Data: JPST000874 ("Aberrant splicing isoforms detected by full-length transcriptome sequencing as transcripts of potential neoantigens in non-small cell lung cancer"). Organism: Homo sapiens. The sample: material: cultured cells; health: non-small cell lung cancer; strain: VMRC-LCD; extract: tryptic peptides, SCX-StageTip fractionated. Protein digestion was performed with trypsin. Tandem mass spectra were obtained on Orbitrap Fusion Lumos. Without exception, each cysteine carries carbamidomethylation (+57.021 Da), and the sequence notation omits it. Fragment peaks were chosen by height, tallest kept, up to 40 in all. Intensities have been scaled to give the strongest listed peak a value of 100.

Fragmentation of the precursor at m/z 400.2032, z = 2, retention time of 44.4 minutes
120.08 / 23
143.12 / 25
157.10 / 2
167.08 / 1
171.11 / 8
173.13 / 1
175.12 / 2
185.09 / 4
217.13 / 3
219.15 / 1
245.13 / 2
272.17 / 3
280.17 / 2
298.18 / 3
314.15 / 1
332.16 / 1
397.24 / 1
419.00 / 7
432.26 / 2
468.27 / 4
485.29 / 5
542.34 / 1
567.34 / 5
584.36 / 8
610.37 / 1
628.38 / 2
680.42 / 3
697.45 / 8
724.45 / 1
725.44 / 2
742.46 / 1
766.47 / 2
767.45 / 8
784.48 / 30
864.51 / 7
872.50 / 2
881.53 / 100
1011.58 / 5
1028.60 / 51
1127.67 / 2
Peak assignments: 175.12: y1 +R | 272.17: y2 +P | 485.29: y4 +RG | 468.27: y4-NH3
Peptide call: GCPRGPR
Assignment confidence: probable
Molecular formula: C31H54N14O9S; Monoisotopic mass: 798.3919 Da; Precursor error: -0.1 ppm; Matched intensity: 4%; Bond coverage: 3 of 6; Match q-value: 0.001; Protein's organism: Homo sapiens; Neutral mass: 798.392 Da; Residues whose order the peaks leave open: G1-P3, R4-G5